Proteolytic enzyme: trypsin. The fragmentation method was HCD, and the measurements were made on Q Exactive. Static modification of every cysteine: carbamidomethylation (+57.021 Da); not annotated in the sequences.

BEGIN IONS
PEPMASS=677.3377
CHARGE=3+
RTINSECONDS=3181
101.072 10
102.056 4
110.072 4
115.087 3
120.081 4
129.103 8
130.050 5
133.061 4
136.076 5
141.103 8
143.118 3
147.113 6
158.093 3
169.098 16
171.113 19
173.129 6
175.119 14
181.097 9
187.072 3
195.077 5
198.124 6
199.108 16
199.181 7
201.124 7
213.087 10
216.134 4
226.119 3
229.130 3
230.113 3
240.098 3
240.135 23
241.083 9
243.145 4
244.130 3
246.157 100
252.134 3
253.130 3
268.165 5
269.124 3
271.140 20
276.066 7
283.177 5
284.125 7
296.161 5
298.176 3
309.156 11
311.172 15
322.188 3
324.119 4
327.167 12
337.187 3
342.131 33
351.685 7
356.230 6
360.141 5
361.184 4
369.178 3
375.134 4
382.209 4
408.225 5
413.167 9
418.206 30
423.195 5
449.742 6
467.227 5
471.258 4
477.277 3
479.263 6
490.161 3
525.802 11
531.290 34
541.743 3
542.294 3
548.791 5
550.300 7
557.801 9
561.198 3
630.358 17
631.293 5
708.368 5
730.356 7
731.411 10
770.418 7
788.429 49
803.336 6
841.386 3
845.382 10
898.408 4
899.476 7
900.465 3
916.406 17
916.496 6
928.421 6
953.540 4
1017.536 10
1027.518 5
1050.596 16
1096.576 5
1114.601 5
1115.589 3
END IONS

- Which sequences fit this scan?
  IK[GG]DCVDAPTQGTVLGDAR (high)

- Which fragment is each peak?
  y1 +R	175.119
y2 +A	246.157
y3 +D	361.184
y3^2+	181.097
y4 +G	418.206
y5 +L	531.290
y6 +V	630.358
y7 +T	731.411
y8 +G	788.429
y9 +Q	916.496
y10 +T	1017.536
y11 +P	1114.601
y11^2+	557.801
b2 +IK[GG]	356.230
b3 +D	471.258
b4 +C	631.293
b5 +V	730.356
b6 +D	845.382
b6^2+	423.195
y1-NH3	158.093
y2-NH3	229.130
y8-H2O	770.418
y9-H2O^2+	449.742
y11-H2O	1096.576
y11-H2O^2+	548.791
b7-H2O	898.408
AP-CO internal	141.103
LG-CO internal	143.118
AP internal	169.098
LG internal	171.113
TV-CO internal	173.129
DA internal	187.072
PT internal	199.108
TV internal	201.124
TQ internal	230.113
DC internal	276.066
DAP internal	284.125
PTQ-H2O internal	309.156
PTQ internal	327.167
DCV internal	375.134
DCVD internal	490.161
Imm-Q	101.072

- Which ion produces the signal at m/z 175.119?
  The ion y1 gives the peak at m/z 175.119; it corresponds to the last residue (R), charge 1+.

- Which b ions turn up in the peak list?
  b2, b3, b4, b5 and b6.

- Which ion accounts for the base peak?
  The ion y2 gives the peak at m/z 246.157; it corresponds to the last 2 residues (AR), charge 1+.